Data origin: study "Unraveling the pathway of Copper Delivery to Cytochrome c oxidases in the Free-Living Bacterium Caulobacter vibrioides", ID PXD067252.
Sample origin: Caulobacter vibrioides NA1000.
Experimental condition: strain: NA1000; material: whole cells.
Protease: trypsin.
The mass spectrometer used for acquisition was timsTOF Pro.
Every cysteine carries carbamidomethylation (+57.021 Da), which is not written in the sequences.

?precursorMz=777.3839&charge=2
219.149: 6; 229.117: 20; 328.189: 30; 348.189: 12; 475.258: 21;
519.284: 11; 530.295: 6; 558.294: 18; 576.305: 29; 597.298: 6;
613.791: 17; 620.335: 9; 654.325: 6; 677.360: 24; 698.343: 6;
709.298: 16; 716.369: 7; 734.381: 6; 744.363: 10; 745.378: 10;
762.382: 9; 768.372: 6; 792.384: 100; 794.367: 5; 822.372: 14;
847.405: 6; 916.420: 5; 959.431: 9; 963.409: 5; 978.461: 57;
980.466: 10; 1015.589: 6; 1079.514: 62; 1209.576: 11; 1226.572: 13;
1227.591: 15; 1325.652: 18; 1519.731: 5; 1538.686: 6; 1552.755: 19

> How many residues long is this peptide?
It has 14 residues.

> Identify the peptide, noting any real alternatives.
{"DLVFTWN[Deamidated]GTTSGVR": "very high, 99%"}

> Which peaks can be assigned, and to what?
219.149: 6 [?]; 229.117: 20 [b2]; 328.189: 30 [b3]; 348.189: 12 [int VFT]; 475.258: 21 [b4];
519.284: 11 [y5]; 530.295: 6 [?]; 558.294: 18 [b5-H2O]; 576.305: 29 [b5]; 597.298: 6 [?];
613.791: 17 [y11^2]; 620.335: 9 [y6]; 654.325: 6 [y12-H2O^2]; 677.360: 24 [y7]; 698.343: 6 [?];
709.298: 16 [?]; 716.369: 7 [?]; 734.381: 6 [?]; 744.363: 10 [b6-H2O]; 745.378: 10 [?];
762.382: 9 [b6]; 768.372: 6 [prec-H2O^2]; 792.384: 100 [y8]; 794.367: 5 [?]; 822.372: 14 [?];
847.405: 6 [?]; 916.420: 5 [b8-H2O]; 959.431: 9 [?]; 963.409: 5 [?]; 978.461: 57 [y9];
980.466: 10 [?]; 1015.589: 6 [?]; 1079.514: 62 [y10]; 1209.576: 11 [y11-NH3]; 1226.572: 13 [y11];
1227.591: 15 [?]; 1325.652: 18 [y12]; 1519.731: 5 [?]; 1538.686: 6 [?]; 1552.755: 19 [?]

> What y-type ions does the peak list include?
y5, y6, y7, y8, y9, y10, y11 and y12.

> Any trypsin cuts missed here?
None.

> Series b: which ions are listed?
b2, b3, b4, b5 and b6.